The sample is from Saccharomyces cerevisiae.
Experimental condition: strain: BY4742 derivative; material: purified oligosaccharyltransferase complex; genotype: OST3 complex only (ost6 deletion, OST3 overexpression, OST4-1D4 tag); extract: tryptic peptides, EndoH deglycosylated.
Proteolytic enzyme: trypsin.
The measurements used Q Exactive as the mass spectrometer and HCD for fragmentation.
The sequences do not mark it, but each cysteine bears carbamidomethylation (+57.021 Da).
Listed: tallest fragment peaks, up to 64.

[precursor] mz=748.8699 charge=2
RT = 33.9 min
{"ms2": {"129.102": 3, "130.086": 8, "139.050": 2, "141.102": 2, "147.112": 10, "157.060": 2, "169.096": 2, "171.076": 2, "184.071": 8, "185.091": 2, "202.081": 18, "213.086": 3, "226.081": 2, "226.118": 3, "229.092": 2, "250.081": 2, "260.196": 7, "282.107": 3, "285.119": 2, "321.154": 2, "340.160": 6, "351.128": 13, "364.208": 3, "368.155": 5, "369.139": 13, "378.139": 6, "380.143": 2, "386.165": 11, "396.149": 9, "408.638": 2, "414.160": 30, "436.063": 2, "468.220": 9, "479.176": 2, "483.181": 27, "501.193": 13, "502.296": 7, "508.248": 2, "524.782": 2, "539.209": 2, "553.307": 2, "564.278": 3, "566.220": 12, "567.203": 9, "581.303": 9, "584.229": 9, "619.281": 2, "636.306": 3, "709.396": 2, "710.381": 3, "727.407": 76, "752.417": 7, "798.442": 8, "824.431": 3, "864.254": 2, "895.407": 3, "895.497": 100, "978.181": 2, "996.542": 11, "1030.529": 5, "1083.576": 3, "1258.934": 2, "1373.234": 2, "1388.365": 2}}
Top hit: (pyro)-QTSNSTPAPQNQIK [99%]
Mods: cyclisation to pyroglutamate on the N-terminus | Monoisotopic mass: 1495.7267 Da | Precursor error: -1.0 ppm | Explained intensity: 76% | Bonds covered: 9 of 13 | Source protein: Vesicle-associated membrane protein-associated protein SCS2 (SCS2, P40075) | Neutral mass: 1495.725 Da | Residues the ladder does not order: Q1-T2, S3-N4, P9-Q10, N11-Q12
Marked peaks:
895.497 y8+
727.407 y6+
414.160 b4+
483.181 b5-H2O+
202.081 internal-SN
501.193 b5+
386.165 a4+
996.542 y9+
147.112 y1+
468.220 internal-PQNQ
581.303 internal-PQNQI
396.149 b4-H2O+
584.229 b6-H2O+
184.071 internal-SN-H2O
798.442 y7+
130.086 y1-NH3+
502.296 y4+
260.196 y2+
340.160 internal-PQN
226.118 internal-PQ
636.306 internal-PAPQNQ
129.102 y1-H2O+
213.086 b2+
710.381 y6-NH3+
1083.576 y10+
282.107 b3-H2O+
141.102 internal-PA-CO
508.248 internal-PAPQN
185.091 a2+
169.096 internal-PA